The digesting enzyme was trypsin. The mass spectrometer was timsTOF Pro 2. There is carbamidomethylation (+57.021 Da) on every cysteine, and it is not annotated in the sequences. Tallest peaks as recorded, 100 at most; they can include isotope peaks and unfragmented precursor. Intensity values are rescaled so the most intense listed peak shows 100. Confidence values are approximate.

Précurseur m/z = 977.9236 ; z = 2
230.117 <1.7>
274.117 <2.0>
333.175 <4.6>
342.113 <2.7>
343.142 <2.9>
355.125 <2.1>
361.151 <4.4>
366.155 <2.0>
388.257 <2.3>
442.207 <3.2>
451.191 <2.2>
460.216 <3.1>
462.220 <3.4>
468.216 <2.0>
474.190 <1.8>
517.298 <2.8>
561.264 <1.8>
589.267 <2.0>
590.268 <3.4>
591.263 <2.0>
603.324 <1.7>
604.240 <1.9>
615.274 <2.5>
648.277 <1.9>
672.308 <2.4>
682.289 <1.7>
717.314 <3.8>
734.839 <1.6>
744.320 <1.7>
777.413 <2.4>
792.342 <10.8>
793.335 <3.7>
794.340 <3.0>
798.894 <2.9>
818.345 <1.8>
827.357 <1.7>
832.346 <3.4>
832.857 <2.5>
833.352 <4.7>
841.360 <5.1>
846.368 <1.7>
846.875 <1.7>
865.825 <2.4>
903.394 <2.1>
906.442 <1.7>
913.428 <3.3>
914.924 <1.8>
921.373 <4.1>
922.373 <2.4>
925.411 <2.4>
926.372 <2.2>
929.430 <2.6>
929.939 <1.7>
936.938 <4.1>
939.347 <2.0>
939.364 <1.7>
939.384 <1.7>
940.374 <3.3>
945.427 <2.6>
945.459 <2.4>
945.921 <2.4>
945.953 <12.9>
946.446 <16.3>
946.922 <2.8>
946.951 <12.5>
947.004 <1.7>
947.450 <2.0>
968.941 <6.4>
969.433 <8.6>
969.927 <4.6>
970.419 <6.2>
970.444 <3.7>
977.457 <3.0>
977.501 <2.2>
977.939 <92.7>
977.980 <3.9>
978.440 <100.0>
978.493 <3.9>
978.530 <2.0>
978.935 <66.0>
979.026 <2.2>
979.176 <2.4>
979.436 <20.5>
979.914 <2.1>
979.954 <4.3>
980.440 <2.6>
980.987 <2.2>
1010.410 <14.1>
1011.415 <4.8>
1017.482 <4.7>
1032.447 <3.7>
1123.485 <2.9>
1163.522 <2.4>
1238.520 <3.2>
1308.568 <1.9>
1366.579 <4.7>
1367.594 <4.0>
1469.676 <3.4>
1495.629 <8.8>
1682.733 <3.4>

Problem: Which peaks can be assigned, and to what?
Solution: 333.175: y3 +GEK | 462.220: y4 +E | 648.277: y6 +DA | 792.342: y8 +GS | 939.364: y9 +M(ox) | 1010.410: y10 +A | 1123.485: y11 +L | 1238.520: y12 +D | 1366.579: y13 +Q | 1495.629: y14 +E | 841.360: y16 2+ +SV | 921.373: y17 2+ +C | 274.117: b2 +LC | 361.151: b3 +S | 460.216: b4 +V | 589.267: b5 +E | 717.314: b6 +Q | 832.346: b7 +D | 945.427: b8 +L | 1163.522: b10 +AM(ox) | 343.142: b3-H2O | 442.207: b4-H2O | 561.264: a5 | 945.921: p-CH4SO 2+ | 1011.415: y10 isotope | 1367.594: y13 isotope

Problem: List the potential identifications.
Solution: LCSVEQDLAM(ox)GSDAEGEK (confidence 99%)